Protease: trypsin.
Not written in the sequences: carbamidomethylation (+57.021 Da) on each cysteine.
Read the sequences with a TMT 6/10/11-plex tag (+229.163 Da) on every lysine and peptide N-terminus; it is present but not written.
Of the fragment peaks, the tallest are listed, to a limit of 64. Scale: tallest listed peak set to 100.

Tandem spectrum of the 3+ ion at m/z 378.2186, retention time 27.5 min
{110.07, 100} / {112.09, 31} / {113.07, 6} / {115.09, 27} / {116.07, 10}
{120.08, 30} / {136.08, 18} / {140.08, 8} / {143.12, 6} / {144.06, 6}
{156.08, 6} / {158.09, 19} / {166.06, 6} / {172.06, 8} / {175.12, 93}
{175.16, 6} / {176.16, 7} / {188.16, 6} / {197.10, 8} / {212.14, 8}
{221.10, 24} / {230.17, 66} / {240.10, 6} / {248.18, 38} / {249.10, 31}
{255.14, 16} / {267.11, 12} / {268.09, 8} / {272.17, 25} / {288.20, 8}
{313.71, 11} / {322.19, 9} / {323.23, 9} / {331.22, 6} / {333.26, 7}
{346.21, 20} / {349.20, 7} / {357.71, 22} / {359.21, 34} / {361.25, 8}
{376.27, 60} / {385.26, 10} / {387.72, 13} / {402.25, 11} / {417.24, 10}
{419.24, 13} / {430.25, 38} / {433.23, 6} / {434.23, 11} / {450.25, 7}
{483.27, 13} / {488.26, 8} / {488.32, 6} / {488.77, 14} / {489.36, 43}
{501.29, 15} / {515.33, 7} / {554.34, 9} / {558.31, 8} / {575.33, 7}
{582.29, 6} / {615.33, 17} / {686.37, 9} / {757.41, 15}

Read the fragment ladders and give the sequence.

Neutral precursor mass: 1131.634 Da, from m/z 378.2186 at charge 3+.

y ladder (C-terminus first), start = water + proton (19.018):
y1 175.12: +156.10 = R
y2 272.17: +97.05 = P
y3 419.24: +147.07 = F
Intact peptide (MH+) less the final y ion: 713.40 = a gap of unknown composition

b series, read from the N-terminus, beginning at a proton (1.007):
b1 359.21: +358.20 = E with the terminal +229.16
b2 430.25: +71.04 = A
b3 501.29: +71.04 = A
b4 558.31: +57.02 = G

Across the two ladders, b 558.31 to the complement of y 419.24: 156.10 = R

The peptide in the match is EAAGRFPR, at 1131.635 Da by calculation.

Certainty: 0.99
Annotated peaks: 175.12 -> y1, 230.17 -> whole tag, 430.25 -> b2, 359.21 -> b1, 112.09 -> R-NH3 immonium, 120.08 -> F immonium, 272.17 -> y2, 357.71 -> b5++, 158.09 -> y1-NH3, 615.33 -> y5-NH3, 255.14 -> y2-NH3, 501.29 -> b3, 757.41 -> y7-NH3, 419.24 -> y3, 387.72 -> y7++, 402.25 -> a2, 686.37 -> y6-NH3, 558.31 -> b4, 331.22 -> a1